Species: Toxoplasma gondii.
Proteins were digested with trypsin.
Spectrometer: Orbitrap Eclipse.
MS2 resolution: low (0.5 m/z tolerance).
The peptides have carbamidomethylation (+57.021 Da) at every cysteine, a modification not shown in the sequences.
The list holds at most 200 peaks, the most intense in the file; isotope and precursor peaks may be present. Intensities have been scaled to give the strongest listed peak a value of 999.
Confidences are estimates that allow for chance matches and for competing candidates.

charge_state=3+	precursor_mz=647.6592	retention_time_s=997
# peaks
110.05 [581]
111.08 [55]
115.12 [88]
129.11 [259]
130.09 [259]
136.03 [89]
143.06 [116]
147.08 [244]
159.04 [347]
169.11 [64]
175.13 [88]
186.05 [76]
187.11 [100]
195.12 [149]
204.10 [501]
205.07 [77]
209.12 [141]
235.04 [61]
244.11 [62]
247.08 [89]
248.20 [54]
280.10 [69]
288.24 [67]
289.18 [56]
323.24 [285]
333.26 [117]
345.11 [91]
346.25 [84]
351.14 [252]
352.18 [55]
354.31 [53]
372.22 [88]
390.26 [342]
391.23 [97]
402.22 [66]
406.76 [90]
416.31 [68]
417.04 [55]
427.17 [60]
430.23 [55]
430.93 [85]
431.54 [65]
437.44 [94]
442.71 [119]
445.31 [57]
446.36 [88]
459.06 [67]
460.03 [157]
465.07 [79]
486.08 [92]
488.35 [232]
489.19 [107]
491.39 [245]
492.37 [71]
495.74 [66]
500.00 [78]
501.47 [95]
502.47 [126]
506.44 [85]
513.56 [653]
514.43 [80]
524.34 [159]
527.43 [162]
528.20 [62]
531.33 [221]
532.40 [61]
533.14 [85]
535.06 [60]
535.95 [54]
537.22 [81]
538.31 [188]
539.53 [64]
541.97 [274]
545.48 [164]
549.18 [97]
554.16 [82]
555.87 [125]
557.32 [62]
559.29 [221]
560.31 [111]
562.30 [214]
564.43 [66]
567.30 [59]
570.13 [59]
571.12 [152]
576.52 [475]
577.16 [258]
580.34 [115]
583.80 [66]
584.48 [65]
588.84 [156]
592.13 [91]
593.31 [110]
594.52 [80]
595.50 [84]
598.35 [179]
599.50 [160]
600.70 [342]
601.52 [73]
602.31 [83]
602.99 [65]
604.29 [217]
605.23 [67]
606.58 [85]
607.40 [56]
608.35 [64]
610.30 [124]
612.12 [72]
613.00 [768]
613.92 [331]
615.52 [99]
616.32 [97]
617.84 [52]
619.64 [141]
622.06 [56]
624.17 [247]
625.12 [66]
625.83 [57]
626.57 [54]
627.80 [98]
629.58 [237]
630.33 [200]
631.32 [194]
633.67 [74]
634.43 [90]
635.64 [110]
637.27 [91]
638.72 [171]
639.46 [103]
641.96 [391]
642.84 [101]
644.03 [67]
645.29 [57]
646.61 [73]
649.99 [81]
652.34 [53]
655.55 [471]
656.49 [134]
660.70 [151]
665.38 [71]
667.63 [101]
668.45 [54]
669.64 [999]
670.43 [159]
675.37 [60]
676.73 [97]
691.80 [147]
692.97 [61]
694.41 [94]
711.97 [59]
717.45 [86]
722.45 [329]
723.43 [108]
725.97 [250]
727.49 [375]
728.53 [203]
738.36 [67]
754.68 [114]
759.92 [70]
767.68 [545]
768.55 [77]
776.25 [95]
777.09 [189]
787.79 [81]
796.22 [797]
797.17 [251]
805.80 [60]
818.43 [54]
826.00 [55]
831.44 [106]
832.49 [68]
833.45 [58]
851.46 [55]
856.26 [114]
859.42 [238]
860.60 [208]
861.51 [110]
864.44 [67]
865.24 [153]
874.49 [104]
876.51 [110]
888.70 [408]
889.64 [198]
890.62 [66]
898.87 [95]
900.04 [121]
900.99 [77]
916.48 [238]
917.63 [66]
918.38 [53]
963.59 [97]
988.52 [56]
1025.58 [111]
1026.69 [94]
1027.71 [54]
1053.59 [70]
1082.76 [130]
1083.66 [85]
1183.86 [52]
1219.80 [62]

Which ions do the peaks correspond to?
147.08 is y1 +K; 204.10 is y2 +G; 390.26 is y3 +W; 491.39 is y4 +T; 604.29 is y5 +I; 717.45 is y6 +I; 831.44 is y7 +N; 888.70 is y8 +G; 1025.58 is y9 +H; 513.56 is y9++; 1082.76 is y10 +G; 541.97 is y10++; 1219.80 is y11 +H; 610.30 is y11++; 691.80 is y12++ +Y; 727.49 is y13++ +A; 796.22 is y14++ +H; 864.44 is y15++ +H; 900.04 is y16++ +A; 600.70 is y16+++; 143.06 is b2 +AA; 351.14 is b4 +AH; 488.35 is b5 +H; 559.29 is b6 +A; 722.45 is b7 +Y; 859.42 is b8 +H; 916.48 is b9 +G; 1053.59 is b10 +H; 527.43 is b10++; 555.87 is b11++ +G; 613.00 is b12++ +N; 669.64 is b13++ +I; 725.97 is b14++ +I; 767.68 is b15-H2O++; 115.12 is a2; 641.96 is prec-H2O+++; 110.05 is imm(H); 136.03 is imm(Y); 159.04 is imm(W); 352.18 is b4 isotope; 391.23 is y3 isotope; 492.37 is y4 isotope; 605.23 is y5 isotope; 723.43 is b7 isotope; 832.49 is y7 isotope; 889.64 is y8 isotope; 917.63 is b9 isotope; 1083.66 is y10 isotope

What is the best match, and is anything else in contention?
1. AAAHHAYHGHGNIITWGK - 0.99